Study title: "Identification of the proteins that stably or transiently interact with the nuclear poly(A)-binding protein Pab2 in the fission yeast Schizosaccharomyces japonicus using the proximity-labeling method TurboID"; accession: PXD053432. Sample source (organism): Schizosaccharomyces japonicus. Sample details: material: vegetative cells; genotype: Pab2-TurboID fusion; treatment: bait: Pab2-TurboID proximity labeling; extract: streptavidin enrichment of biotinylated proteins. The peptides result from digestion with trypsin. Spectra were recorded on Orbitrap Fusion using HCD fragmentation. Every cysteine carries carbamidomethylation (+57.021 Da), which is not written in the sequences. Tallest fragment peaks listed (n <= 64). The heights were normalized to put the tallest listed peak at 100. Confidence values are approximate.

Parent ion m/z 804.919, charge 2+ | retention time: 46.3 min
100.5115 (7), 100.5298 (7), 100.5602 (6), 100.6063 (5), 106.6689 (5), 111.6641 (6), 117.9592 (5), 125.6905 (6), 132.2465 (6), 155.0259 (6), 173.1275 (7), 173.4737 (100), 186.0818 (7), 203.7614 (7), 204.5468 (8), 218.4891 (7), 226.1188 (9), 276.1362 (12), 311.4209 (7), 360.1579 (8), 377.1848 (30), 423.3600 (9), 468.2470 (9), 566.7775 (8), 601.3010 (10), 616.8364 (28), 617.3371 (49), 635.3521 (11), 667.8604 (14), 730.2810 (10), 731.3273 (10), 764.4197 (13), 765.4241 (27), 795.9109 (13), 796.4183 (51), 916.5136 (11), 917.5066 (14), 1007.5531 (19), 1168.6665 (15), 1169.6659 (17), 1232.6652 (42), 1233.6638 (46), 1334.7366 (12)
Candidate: QFTPQEISAM[Oxidation]VLTK
Assignment confidence: probable, 90%
Modifications: oxidation on M10
Cleavages seen: 4 of 13
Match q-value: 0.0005
Observed mass: 1607.823 Da
Residues the ladder does not order: Q1-F2, P4-Q5, E6-I7, S8-K14
Peak identities:
276.1362	b2
360.1579	b3-NH3
377.1848	b3
468.2470	internal-PQEI
616.8364	y11²⁺
765.4241	y7
796.4183	parent-NH3²⁺
1007.5531	y9
1168.6665	y11-CH4SO
1169.6659	y11-CH4SO isotope
1232.6652	y11
1233.6638	y11 isotope